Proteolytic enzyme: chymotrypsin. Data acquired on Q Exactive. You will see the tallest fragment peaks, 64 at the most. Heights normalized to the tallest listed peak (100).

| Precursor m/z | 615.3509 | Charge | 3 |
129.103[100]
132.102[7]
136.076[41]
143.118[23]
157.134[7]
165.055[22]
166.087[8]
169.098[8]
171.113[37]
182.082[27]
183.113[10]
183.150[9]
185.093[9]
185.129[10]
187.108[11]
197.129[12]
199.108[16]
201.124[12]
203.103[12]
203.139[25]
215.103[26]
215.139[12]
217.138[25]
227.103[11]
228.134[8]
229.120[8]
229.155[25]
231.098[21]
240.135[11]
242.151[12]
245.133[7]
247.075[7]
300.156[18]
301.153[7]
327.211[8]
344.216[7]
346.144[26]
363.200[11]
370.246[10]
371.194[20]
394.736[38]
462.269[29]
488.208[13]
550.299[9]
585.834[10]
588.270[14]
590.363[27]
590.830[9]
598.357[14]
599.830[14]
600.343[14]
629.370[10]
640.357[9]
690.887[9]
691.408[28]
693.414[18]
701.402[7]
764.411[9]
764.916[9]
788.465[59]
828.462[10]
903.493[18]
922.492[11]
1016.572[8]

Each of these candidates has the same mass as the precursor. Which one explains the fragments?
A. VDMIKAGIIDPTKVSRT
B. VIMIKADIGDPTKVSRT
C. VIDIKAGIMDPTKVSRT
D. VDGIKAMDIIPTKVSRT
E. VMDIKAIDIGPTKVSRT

Chosen: A (VDMIKAGIIDPTKVSRT). Compare the matched b and y ions: 13 for A, 7 for B, 7 for C, 7 for D and 9 for E.

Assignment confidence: almost certain
Ions assigned: a2 at 187.11 | b2 at 215.10 | int(AGI) at 242.15 | b3 at 346.14 | y3 at 363.20 | int(IKAG) at 370.25 | y7 2+ at 394.74 | y4 at 462.27 | y5 at 590.36 | y12 2+ at 629.37 | b6-H2O at 640.36 | y6 at 691.41 | y13 2+ at 693.41 | y7 at 788.47 | b8 at 828.46 | y8 at 903.49 | y9 at 1016.57